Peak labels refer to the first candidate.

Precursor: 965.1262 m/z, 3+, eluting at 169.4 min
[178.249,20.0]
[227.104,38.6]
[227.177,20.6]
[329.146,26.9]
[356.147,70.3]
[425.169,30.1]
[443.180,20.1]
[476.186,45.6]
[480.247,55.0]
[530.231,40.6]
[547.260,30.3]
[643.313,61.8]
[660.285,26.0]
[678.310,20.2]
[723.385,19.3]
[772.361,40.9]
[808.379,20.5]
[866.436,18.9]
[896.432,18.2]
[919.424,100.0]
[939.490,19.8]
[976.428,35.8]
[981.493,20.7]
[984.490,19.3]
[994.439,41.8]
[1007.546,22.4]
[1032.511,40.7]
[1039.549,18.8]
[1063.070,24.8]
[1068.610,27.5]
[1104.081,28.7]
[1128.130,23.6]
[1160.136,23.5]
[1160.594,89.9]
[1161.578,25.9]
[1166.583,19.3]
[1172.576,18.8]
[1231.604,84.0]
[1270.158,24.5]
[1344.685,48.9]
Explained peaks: y4 (480.247), y5 +Y (643.313), y6 +E (772.361), y7 +F (919.424), y8 +L (1032.511), y10 +AQ (1231.604), y11 +L (1344.685), b5 (547.260), b6 +M (678.310), b9 +SQT (994.439), b5-NH3 (530.231), b6-H2O (660.285), b9-H2O (976.428), int(PE) (227.104), int(LL) (227.177), int(PEE) (356.147), int(PEES) (443.180)
First choice: QTM[Oxidation]VAMSQTPEESLLAQLFEYGFEK
Probability correct: 90%
Theoretical neutral mass: 2892.3561 Da
Mass error: +0.2 ppm
Matched intensity: 56%
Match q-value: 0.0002
Measured neutral mass: 2892.357 Da
Order not shown by the fragments: Q1-A5, S7-T9, P10-L14, A16-Q17, G22-K25

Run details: The sample under study is from Caenorhabditis elegans. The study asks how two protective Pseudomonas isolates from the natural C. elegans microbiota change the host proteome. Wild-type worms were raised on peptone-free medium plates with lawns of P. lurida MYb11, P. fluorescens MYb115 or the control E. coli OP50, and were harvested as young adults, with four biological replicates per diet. Conditions of this sample: material: whole body; genotype: wild type; treatment: Pseudomonas lurida MYb11; time: 12 h post L4 (young adult); medium: peptone-free medium plates. Digestion of the proteins employed trypsin. MS/MS on Orbitrap Fusion Lumos, fragmentation by HCD.